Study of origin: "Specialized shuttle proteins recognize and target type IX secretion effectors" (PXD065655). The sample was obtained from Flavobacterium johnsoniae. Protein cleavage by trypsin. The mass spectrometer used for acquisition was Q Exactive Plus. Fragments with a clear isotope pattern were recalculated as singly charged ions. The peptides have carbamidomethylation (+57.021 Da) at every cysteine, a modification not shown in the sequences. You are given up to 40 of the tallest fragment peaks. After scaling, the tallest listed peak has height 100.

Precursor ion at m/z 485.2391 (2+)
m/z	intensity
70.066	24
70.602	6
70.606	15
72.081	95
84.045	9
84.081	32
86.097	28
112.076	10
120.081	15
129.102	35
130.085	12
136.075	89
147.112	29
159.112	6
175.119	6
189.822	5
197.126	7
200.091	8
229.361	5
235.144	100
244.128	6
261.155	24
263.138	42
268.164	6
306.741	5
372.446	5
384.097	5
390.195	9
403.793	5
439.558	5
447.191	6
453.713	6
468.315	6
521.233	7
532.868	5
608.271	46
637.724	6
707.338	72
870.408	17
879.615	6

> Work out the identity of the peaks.
147.112: y1; 261.155: y2; 390.195: y3; 521.233: y4; 608.271: y5; 707.338: y6; 870.408: y7; 263.138: b2; 129.102: y1-18; 130.085: y1-17; 244.128: y2-17; 235.144: a2; 447.191: int(VSME); 72.081: immonium V; 84.045: immonium E-18; 84.081: immonium K-17; 136.075: immonium Y

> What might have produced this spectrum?
VYVSMENK [0.99]

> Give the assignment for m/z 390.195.
The ion y3 accounts for m/z 390.195: the last 3 residues (ENK), charge 1+.